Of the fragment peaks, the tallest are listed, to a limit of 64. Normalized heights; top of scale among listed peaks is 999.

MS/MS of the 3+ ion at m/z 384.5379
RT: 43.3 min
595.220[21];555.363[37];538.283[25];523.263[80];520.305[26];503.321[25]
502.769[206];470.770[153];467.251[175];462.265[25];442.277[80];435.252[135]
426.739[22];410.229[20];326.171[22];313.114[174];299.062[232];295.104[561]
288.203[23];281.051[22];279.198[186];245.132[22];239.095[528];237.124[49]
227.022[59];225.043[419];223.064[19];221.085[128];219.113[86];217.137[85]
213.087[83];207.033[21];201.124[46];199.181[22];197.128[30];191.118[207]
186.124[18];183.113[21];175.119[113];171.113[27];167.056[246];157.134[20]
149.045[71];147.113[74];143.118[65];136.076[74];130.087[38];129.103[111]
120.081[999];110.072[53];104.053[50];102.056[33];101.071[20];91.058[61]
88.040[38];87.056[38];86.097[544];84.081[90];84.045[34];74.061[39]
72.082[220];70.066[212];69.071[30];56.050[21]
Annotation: 175.119: y1 +R | 288.203: y2 +L | 279.198: y4++ +IR | 410.229: y6++ +M[+15.9949]D | 467.251: y7++ +N | 502.769: y8++ +A | 219.113: b2 +FA | 595.220: b5 +NM[+15.9949]D | 435.252: y7-CH4SO++ | 470.770: y8-CH4SO++ | 191.118: a2 | 86.097: imm L/I | 87.056: imm N | 88.040: imm D | 104.053: imm M | 120.081: imm F
ID: FANM[+15.9949]DIRLR
Posterior probability: 99%
Alternative assignments: none in contention
Elemental formula: C49H82N16O14S
Calculated mass: 1150.5917 Da
Backbone bonds with an ion: 6 of 8
Protein's organism: Cryptococcus neoformans
Precursor neutral mass: 1150.592 Da

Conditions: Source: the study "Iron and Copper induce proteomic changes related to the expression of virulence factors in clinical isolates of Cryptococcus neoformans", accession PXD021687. Organism of origin: Cryptococcus neoformans VNI. Sample details: strain: clinical isolate 2807 (VNI); material: cytoplasmic protein extract of yeast cells; medium: minimal medium. Peptides were generated by digestion with trypsin. Spectra from Q Exactive HF.